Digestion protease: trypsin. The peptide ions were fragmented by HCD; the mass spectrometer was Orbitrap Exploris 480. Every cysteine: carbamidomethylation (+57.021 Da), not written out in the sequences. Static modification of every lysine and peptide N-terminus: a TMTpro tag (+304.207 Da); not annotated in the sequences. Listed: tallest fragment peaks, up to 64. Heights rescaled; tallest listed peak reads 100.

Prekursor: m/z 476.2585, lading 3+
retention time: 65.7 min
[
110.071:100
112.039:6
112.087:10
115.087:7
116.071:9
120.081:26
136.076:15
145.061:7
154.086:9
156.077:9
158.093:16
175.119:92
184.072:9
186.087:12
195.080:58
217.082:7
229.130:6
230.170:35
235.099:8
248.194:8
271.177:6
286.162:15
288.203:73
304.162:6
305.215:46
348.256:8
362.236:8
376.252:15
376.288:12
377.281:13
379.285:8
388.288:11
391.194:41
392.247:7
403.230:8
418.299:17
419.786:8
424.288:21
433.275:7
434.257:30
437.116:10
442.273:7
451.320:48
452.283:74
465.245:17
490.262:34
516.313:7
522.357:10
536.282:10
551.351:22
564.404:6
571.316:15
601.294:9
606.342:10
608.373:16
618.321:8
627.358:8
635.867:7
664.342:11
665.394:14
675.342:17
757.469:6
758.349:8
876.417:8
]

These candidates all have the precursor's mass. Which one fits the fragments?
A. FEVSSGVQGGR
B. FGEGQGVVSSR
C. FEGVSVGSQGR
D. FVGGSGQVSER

The answer is FVGGSGQVSER, option D. Matched fragment ions of the b and y series: 2 for A, 2 for B, 2 for C and 11 for D.

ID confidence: 0.99
Ions assigned:
y1+	175.119
b1+	452.283
cleaved tag	305.215
y3+	391.194
y4+	490.262
immonium F	120.081
b2+	551.351
a1+	424.288
y6+	675.342
b3+	608.373
y1-NH3+	158.093
b4+	665.394
immonium R-NH3	112.087
y5-NH3+	601.294
y5+	618.321
y9+	876.417
y2+	304.162